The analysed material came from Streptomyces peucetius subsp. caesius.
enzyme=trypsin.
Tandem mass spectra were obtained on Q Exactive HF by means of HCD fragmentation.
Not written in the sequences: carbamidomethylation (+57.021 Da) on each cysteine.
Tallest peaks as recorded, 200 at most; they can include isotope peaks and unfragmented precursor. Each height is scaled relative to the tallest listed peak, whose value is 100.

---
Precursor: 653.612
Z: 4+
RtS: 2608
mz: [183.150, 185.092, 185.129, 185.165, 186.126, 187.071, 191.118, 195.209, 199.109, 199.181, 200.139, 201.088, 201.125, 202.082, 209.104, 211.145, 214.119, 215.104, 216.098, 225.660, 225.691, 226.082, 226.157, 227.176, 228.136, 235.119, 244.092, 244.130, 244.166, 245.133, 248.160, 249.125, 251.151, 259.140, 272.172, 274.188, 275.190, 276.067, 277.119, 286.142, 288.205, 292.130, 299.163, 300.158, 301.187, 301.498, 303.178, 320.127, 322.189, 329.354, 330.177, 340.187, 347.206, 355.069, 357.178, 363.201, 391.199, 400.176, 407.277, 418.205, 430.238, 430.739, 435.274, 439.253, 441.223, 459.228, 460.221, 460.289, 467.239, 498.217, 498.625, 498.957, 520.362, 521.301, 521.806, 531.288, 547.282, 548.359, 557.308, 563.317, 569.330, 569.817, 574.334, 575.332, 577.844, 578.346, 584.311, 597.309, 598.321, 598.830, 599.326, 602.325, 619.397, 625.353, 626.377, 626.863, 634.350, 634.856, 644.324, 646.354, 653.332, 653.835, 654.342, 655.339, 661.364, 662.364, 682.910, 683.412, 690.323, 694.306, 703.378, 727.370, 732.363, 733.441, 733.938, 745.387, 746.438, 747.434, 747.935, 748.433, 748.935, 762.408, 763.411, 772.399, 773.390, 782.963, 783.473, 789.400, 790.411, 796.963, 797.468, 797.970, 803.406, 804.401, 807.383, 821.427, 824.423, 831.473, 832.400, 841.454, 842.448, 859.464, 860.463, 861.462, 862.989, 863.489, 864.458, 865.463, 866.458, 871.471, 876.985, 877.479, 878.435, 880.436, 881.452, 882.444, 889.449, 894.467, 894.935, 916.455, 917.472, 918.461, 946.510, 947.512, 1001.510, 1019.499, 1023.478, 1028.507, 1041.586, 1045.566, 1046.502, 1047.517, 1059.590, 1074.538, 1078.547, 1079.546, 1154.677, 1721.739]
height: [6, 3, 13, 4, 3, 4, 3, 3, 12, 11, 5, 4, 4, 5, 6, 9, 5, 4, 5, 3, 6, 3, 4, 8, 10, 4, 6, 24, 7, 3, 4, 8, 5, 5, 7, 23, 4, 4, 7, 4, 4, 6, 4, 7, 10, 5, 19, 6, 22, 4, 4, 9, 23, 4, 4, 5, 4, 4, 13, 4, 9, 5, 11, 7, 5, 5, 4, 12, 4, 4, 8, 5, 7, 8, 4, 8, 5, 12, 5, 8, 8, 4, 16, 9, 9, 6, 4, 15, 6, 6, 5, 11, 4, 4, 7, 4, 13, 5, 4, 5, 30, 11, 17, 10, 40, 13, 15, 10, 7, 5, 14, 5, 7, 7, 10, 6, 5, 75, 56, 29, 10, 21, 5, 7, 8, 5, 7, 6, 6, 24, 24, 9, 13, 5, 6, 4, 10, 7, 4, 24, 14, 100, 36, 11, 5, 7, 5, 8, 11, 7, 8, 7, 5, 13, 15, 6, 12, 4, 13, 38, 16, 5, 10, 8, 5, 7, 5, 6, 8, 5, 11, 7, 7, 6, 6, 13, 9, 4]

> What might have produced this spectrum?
{"LLAHLAEHRIPLEVCPTSNIATR": "99%"}

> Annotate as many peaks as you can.
m/z 183.150: int IP-28
m/z 185.129: int LA
m/z 199.109: int PT
m/z 199.181: a2
m/z 200.139: int NI-28
m/z 201.088: int AE
m/z 202.082: int SN
m/z 209.104: int AH
m/z 211.145: int IP
m/z 227.176: b2
m/z 228.136: int NI
m/z 251.151: int HL
m/z 259.140: y2-17
m/z 286.142: int PTS
m/z 322.189: int LAH
m/z 330.177: y3-17
m/z 340.187: int PLE
m/z 347.206: y3
m/z 407.277: a4
m/z 430.238: y8^2
m/z 430.739: y8^2+i
m/z 435.274: b4
m/z 439.253: int PLEV
m/z 460.289: y4
m/z 498.625: b13^3
m/z 498.957: b13^3+i
m/z 520.362: a5
m/z 521.301: b9^2
m/z 521.806: b9^2+i
m/z 548.359: b5
m/z 557.308: y5-17
m/z 569.330: b10-17^2
m/z 574.334: y5
m/z 575.332: y5+i
m/z 577.844: b10^2
m/z 578.346: b10^2+i
m/z 619.397: b6
m/z 626.377: b11^2
m/z 661.364: y6
m/z 662.364: y6+i
m/z 682.910: b12^2
m/z 683.412: b12^2+i
m/z 745.387: y7-17
m/z 747.434: b13^2
m/z 747.935: b13^2+i
m/z 748.433: b13^2+2i
m/z 748.935: b13^2+3i
m/z 762.408: y7
m/z 763.411: y7+i
m/z 796.963: b14^2
m/z 797.468: b14^2+i
m/z 797.970: b14^2+2i
m/z 841.454: y8-18
m/z 859.464: y8
m/z 860.463: y8+i
m/z 861.462: y8+2i
m/z 876.985: b15^2
m/z 877.479: b15^2+i
m/z 1019.499: y9
m/z 1041.586: b9
m/z 1154.677: b10

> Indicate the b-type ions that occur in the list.
b2, b4, b5, b6, b9, b10, b11, b12, b13, b14 and b15.

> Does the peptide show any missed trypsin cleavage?
1, located after R9.

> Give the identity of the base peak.
The ion at m/z 859.464 is y8, corresponding to the last 8 residues (PTSNIATR), charge 1+.

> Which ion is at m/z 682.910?
Assignment for m/z 682.910: b12^2, i.e. the first 12 residues (LLAHLAEHRIPL), charge 2+.